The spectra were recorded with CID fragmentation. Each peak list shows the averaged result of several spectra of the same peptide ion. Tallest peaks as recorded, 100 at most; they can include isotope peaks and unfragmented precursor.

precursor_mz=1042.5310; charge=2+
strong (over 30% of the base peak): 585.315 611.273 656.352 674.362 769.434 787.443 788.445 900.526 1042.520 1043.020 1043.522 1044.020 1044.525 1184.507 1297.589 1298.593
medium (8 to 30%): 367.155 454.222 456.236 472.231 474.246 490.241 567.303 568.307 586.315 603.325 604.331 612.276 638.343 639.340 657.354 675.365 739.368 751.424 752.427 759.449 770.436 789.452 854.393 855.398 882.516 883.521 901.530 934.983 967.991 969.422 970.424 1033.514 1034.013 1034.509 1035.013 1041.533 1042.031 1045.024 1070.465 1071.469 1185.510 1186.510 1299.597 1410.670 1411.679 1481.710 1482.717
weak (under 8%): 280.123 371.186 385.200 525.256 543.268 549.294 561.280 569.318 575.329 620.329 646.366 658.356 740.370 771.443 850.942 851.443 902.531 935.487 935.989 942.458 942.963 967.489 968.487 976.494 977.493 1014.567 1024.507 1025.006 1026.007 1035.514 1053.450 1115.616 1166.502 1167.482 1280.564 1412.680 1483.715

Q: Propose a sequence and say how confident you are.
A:
- SLSTTLAIINTDDKPFSFN: high, 99%

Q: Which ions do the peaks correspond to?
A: 280.123 y_2, 367.155 y_3, 611.273 y_5, 739.368 y_6, 854.393 y_7, 969.422 y_8, 1070.465 y_9, 1184.507 y_10, 1297.589 y_11, 1410.670 y_12, 1481.710 y_13, 942.458 y_17++, 490.241 b_5, 603.325 b_6, 674.362 b_7, 787.443 b_8, 900.526 b_9, 1014.567 b_10, 1115.616 b_11, 976.494 b_18++, 1166.502 y_10-H2O, 1167.482 y_10-NH3, 1280.564 y_11-NH3, 371.186 b_4-H2O, 472.231 b_5-H2O, 585.315 b_6-H2O, 656.352 b_7-H2O, 769.434 b_8-H2O, 882.516 b_9-H2O, 967.489 b_18-H2O++, 575.329 a_6, 646.366 a_7, 759.449 a_8, 1033.514 precursor-H2O++, 1034.013 precursor-NH3++, 1042.520 precursor++, 586.315 b_6-H2O isotope, 604.331 b_6 isotope, 612.276 y_5 isotope, 657.354 b_7-H2O isotope, 658.356 b_7-H2O 2nd isotope, 675.365 b_7 isotope, 740.370 y_6 isotope, 770.436 b_8-H2O isotope, 771.443 b_8-H2O 2nd isotope, 788.445 b_8 isotope, 789.452 b_8 2nd isotope, 855.398 y_7 isotope, 883.521 b_9-H2O isotope, 901.530 b_9 isotope, 902.531 b_9 2nd isotope, 942.963 y_17++ isotope, 967.991 b_18-H2O++ isotope, 968.487 b_18-H2O++ 2nd isotope, 970.424 y_8 isotope, 1034.509 precursor-NH3++ isotope, 1035.013 precursor-NH3++ 2nd isotope, 1035.514 precursor-NH3++ 3rd isotope, 1043.020 precursor++ isotope, 1043.522 precursor++ 2nd isotope, 1044.020 precursor++ 3rd isotope, 1071.469 y_9 isotope, 1185.510 y_10 isotope, 1186.510 y_10 2nd isotope, 1298.593 y_11 isotope, 1299.597 y_11 2nd isotope, 1411.679 y_12 isotope, 1412.680 y_12 2nd isotope, 1482.717 y_13 isotope, 1483.715 y_13 2nd isotope

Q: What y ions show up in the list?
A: y2, y3, y5, y6, y7, y8, y9, y10, y11, y12, y13 and y17.

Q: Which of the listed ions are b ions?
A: b5, b6, b7, b8, b9, b10, b11 and b18.

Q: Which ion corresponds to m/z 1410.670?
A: m/z 1410.670 is due to y_12, that is, the last 12 residues (IINTDDKPFSFN), charge 1+.